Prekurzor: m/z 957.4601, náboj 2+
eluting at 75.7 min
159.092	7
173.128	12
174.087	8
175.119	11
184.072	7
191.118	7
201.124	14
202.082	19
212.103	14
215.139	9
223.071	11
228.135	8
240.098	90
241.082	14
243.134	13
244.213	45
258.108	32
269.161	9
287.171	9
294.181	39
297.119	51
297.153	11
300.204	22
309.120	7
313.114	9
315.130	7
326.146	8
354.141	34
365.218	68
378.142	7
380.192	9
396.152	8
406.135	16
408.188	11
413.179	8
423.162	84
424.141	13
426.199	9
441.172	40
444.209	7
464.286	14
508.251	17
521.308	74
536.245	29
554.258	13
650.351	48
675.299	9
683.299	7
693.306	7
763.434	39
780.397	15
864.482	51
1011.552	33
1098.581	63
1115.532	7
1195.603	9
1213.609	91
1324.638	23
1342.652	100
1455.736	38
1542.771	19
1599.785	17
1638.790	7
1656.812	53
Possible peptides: {"EQGGSLEDSFTLEGVAFK": "99%"}
Theoretical neutral mass: 1912.9054 Da
Backbone bonds with an ion: 15 of 17
Precursor neutral mass: 1912.906 Da
Order not fixed by the main ion series: E1-Q2, F17-K18
Peak assignments: 294.181 y2 +FK | 365.218 y3 +A | 464.286 y4 +V | 521.308 y5 +G | 650.351 y6 +E | 763.434 y7 +L | 864.482 y8 +T | 1011.552 y9 +F | 1098.581 y10 +S | 1213.609 y11 +D | 1342.652 y12 +E | 1455.736 y13 +L | 1542.771 y14 +S | 1599.785 y15 +G | 1656.812 y16 +G | 258.108 b2 +EQ | 315.130 b3 +G | 1195.603 y11-H2O | 1324.638 y12-H2O | 1638.790 y16-H2O | 240.098 b2-H2O | 241.082 b2-NH3 | 297.119 b3-H2O | 354.141 b4-H2O | 441.172 b5-H2O | 554.258 b6-H2O | 683.299 b7-H2O | 173.128 SL-CO internal | 184.072 GGS-H2O internal | 201.124 SL internal | 202.082 GGS internal | 215.139 TL internal | 228.135 GVA internal | 243.134 LE internal

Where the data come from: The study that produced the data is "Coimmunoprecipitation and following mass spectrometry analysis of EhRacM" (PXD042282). In terms of species, the sample is from Entamoeba histolytica HM-1:IMSS. Proteins were digested with trypsin. The mass spectrometer used for acquisition was Orbitrap Fusion Lumos.